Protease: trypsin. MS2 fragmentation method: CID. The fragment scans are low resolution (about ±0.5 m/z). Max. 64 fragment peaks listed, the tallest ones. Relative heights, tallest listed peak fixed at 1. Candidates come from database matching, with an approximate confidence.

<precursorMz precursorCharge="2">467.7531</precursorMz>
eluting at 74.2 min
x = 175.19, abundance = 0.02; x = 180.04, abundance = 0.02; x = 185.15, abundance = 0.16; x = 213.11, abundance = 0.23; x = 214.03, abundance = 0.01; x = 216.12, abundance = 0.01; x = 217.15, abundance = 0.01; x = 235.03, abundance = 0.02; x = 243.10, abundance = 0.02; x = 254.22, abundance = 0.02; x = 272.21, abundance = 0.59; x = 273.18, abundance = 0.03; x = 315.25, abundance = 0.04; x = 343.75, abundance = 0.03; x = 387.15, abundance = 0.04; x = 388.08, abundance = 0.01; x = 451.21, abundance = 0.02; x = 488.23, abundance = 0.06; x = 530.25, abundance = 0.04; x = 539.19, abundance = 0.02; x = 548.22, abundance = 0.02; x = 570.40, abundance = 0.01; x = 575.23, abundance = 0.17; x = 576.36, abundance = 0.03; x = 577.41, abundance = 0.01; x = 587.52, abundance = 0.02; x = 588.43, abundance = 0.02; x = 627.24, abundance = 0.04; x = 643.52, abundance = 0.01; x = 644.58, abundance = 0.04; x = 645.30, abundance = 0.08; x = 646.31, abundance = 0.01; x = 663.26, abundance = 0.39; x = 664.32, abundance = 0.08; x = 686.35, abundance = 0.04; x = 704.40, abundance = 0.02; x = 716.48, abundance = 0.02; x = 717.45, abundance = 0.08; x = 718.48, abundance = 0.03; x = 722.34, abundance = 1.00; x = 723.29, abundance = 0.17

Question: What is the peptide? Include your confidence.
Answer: LVFSTDPR 99%

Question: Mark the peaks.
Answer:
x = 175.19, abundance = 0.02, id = y(1); x = 180.04, abundance = 0.02, id = unassigned; x = 185.15, abundance = 0.16, id = a(2); x = 213.11, abundance = 0.23, id = b(2); x = 214.03, abundance = 0.01, id = unassigned; x = 216.12, abundance = 0.01, id = unassigned; x = 217.15, abundance = 0.01, id = unassigned; x = 235.03, abundance = 0.02, id = unassigned; x = 243.10, abundance = 0.02, id = unassigned; x = 254.22, abundance = 0.02, id = unassigned; x = 272.21, abundance = 0.59, id = y(2); x = 273.18, abundance = 0.03, id = unassigned; x = 315.25, abundance = 0.04, id = unassigned; x = 343.75, abundance = 0.03, id = unassigned; x = 387.15, abundance = 0.04, id = y(3); x = 388.08, abundance = 0.01, id = y(3) iso1; x = 451.21, abundance = 0.02, id = unassigned; x = 488.23, abundance = 0.06, id = y(4); x = 530.25, abundance = 0.04, id = b(5)-H2O; x = 539.19, abundance = 0.02, id = unassigned; x = 548.22, abundance = 0.02, id = unassigned; x = 570.40, abundance = 0.01, id = unassigned; x = 575.23, abundance = 0.17, id = y(5); x = 576.36, abundance = 0.03, id = y(5) iso1; x = 577.41, abundance = 0.01, id = unassigned; x = 587.52, abundance = 0.02, id = unassigned; x = 588.43, abundance = 0.02, id = unassigned; x = 627.24, abundance = 0.04, id = unassigned; x = 643.52, abundance = 0.01, id = unassigned; x = 644.58, abundance = 0.04, id = unassigned; x = 645.30, abundance = 0.08, id = b(6)-H2O; x = 646.31, abundance = 0.01, id = b(6)-H2O iso1; x = 663.26, abundance = 0.39, id = b(6); x = 664.32, abundance = 0.08, id = b(6) iso1; x = 686.35, abundance = 0.04, id = unassigned; x = 704.40, abundance = 0.02, id = y(6)-H2O; x = 716.48, abundance = 0.02, id = unassigned; x = 717.45, abundance = 0.08, id = unassigned; x = 718.48, abundance = 0.03, id = unassigned; x = 722.34, abundance = 1.00, id = y(6); x = 723.29, abundance = 0.17, id = y(6) iso1

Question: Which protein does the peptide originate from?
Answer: Translation initiation factor (B9G79_17165, A0A1Z3NCH6, Bdellovibrio bacteriovorus), residues 14 to 21.

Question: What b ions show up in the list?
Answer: b2 and b6.

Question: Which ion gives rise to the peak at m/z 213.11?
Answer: The signal at m/z 213.11 corresponds to b(2), namely the first 2 residues (LV), charge 1+.

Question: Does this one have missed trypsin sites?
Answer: None were missed.